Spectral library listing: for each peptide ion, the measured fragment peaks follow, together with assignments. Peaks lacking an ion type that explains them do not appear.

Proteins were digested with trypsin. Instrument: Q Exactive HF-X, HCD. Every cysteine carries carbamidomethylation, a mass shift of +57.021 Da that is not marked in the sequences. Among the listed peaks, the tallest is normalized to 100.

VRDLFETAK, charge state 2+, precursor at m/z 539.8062
101.109  3.95 imm K
102.057  9.73 imm E
120.083  14.68 imm F
129.104  77.99 y1-H2O
130.088  59.65 y1-NH3
145.099  3.71 int. TA-CO
147.115  100.00 y1
173.094  2.99 int. TA
200.142  10.70 y2-H2O
201.126  5.87 y2-NH3
213.090  4.07 int. ET-H2O
218.153  53.38 y2
231.100  2.42 int. ET
239.154  14.90 b2-NH3
249.127  3.99 int. FE-CO
256.180  6.35 b2
261.164  1.79 int. LF
277.122  5.03 int. FE
301.192  2.86 y3-H2O
319.202  40.27 y3
354.183  4.35 b3-NH3
360.161  2.64 int. FET-H2O
371.208  12.09 b3
378.174  2.09 int. FET
380.708  4.81 b6^2
422.227  10.49 b7-H2O^2
430.238  4.26 y4-H2O
431.234  5.28 b7^2
448.246  7.84 y4
481.760  4.53 y8-NH3^2
484.296  12.53 b4
530.801  32.53 precursor-H2O^2
595.317  4.95 y5
603.370  7.20 a5
631.365  29.85 b5
708.404  5.20 y6
732.414  14.22 a6
743.388  1.90 b6-NH3
760.408  72.42 b6
805.425  2.29 y7-H2O
823.429  13.97 y7
833.460  14.25 a7
843.447  25.97 b7-H2O
861.457  46.97 b7
904.501  45.65 a8
914.483  9.30 b8-H2O
932.495  47.49 b8
962.508  2.77 y8-NH3
Confidence in the match: confident

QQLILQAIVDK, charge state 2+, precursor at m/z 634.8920
101.073  14.72 a1
129.104  100.00 y1-H2O
130.088  17.31 y1-NH3
147.115  41.44 y1
239.117  29.32 b2-H2O
240.101  50.22 b2-NH3
257.127  29.78 b2
262.143  42.14 y2
313.191  15.29 int. LQA
352.203  15.17 b3-H2O
353.186  90.66 b3-NH3
361.212  37.21 y3
370.213  14.65 b3
426.277  14.56 int. ILQA
456.288  13.01 y4-H2O
465.289  13.49 b4-H2O
466.272  23.14 b4-NH3
474.298  14.87 y4
545.337  29.65 y5
625.885  93.62 precursor-H2O^2
656.371  11.79 y6-NH3
673.395  31.97 y6
777.472  19.05 b7-H2O
786.482  95.20 y7
890.557  12.41 b8-H2O
899.568  37.31 y8
1012.652  40.63 y9
Confidence in the match: confident